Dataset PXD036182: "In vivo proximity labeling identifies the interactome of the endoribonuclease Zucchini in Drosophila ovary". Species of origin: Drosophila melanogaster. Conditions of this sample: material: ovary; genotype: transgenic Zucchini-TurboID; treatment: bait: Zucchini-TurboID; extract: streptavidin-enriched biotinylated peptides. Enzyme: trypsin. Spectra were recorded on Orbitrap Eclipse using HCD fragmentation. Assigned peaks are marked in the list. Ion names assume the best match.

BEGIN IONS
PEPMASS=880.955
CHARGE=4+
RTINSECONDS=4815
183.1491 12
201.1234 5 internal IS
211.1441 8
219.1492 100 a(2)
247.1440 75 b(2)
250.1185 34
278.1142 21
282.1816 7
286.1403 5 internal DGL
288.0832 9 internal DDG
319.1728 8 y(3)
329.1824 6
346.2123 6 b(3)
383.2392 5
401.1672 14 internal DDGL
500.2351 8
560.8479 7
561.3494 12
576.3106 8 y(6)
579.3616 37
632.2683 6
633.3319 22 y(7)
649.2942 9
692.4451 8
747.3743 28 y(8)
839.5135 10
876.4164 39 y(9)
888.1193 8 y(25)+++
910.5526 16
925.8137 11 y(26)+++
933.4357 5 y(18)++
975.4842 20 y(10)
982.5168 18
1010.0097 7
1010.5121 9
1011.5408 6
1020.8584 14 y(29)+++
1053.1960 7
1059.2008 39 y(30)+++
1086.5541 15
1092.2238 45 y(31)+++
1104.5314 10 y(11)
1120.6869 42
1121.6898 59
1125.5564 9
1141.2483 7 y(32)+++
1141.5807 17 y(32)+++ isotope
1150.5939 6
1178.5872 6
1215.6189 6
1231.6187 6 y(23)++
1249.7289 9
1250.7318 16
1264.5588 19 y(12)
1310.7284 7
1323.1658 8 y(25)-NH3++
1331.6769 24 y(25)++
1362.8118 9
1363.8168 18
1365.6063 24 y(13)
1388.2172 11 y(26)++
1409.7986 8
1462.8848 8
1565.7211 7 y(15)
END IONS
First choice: VFVDDGLISLIVREVGKDSLTC[Carbamidomethyl]EVENGGSLGSR [0.99]
Elemental formula: C150H250N42O53S | Cleavages seen: 18 of 32 | Protein match: Pyruvate kinase (Pyk, O62619) | Position in protein: 177-209 | Taxon: Drosophila melanogaster | Precursor neutral mass: 3519.791 Da
Likely co-fragmented peptide: NYSGNISISLQVLEPIAFIPVHVK (3+), giving 278.1142 -> b(2), 383.2392 -> y(3), 579.3616 -> y(5), 649.2942 -> b(6), 692.4451 -> y(6), 839.5135 -> y(7), 910.5526 -> y(8), 1120.6869 -> y(10), 1249.7289 -> y(11), 1362.8118 -> y(12)